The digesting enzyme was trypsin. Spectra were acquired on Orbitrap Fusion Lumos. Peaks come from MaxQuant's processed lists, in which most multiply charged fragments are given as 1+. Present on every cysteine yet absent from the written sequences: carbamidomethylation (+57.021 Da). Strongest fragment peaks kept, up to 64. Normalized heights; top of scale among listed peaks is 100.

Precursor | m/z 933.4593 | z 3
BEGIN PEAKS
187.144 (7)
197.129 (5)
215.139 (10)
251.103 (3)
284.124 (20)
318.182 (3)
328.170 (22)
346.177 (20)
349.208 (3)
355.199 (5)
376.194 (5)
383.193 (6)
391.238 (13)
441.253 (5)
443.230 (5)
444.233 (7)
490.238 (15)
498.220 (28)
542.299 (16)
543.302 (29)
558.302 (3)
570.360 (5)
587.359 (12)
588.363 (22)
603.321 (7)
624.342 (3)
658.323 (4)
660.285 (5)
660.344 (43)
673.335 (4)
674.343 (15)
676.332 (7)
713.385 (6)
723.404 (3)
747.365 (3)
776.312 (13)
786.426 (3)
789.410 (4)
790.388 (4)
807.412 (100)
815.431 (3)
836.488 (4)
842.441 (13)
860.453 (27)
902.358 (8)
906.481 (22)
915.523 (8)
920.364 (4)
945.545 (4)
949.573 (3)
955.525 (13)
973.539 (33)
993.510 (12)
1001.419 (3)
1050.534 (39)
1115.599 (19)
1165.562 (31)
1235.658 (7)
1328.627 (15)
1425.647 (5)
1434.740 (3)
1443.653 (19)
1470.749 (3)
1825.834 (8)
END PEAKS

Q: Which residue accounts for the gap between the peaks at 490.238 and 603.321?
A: The gap is 113.083, which matches leucine or isoleucine (L/I), residue mass 113.084.

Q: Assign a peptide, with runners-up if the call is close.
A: IALGSGVDFIPADVDYDGSVFGLNNSR, high

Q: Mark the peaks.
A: y7 (807.412); y6 (660.344); y10 (1050.534); b10 (973.539); y11 (1165.562); PADVD internal (498.220); b9 (860.453); y8 (906.481); PAD internal (284.124); y13 (1443.653); y12 (1328.627); y4 (490.238); b10-H2O (955.525); b9-H2O (842.441); y9 (993.510); y17 (1825.834); y5 (603.321); PADV internal (383.193); b8 (713.385); y13-H2O (1425.647); y3 (376.194); a10 (945.545); y7-NH3 (790.388); b15 (1470.749); FGL internal (318.182)

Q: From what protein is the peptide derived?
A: Ubiquitin ligase-binding protein BUL1 (BUL1, P48524), residues 344 to 370.